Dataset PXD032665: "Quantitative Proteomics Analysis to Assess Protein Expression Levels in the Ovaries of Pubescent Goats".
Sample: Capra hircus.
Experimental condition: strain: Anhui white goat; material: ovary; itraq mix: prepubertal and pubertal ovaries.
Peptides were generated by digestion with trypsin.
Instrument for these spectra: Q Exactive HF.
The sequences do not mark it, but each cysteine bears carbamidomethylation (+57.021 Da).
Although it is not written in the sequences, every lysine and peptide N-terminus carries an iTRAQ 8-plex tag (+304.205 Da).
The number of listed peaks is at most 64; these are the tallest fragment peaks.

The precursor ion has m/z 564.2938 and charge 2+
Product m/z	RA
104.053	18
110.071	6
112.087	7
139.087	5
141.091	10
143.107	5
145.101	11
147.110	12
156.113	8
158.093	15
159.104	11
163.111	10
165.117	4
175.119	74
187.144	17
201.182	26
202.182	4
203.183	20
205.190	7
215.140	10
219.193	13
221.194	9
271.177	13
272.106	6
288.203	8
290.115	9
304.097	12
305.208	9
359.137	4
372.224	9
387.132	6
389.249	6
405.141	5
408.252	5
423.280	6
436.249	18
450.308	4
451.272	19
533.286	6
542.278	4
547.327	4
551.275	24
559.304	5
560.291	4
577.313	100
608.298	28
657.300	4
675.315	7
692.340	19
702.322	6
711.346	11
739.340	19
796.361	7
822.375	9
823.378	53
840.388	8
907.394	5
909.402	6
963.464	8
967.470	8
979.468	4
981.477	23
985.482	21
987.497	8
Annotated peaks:
104.053: immonium M
112.087: immonium R-NH3
158.093: y1-NH3+
175.119: y1+
187.144: int(TI-CO)
215.140: int(TI)
271.177: y2-NH3+
272.106: int(GMT-H2O)
288.203: y2+
290.115: int(GMT)
304.097: int(DGM)
372.224: y3-NH3+
389.249: y3+
405.141: int(DGMT)
408.252: a1+
436.249: b1+
551.275: b2+
559.304: y5-H2O+
560.291: y5-NH3+
577.313: y5+
608.298: b3+
675.315: y6-NH3+
692.340: y6+
711.346: a4+
739.340: b4+
822.375: b5-H2O+
840.388: b5+
Likeliest peptide: MDGMTIR
Est. probability: 99%
Modified residues: only the fixed ones | Formula: C39[13C]7H82N13[15N]O14S2 | Error: -4.5 ppm | Intensity explained: 55% | Backbone bonds with an ion: 6 of 6 | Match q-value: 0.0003 | Protein: Spliceosome associated factor 3, U4/U6 recycling protein (SART3, A0A452FI92) | Position in protein: 879-885 | Neutral mass: 1126.573 Da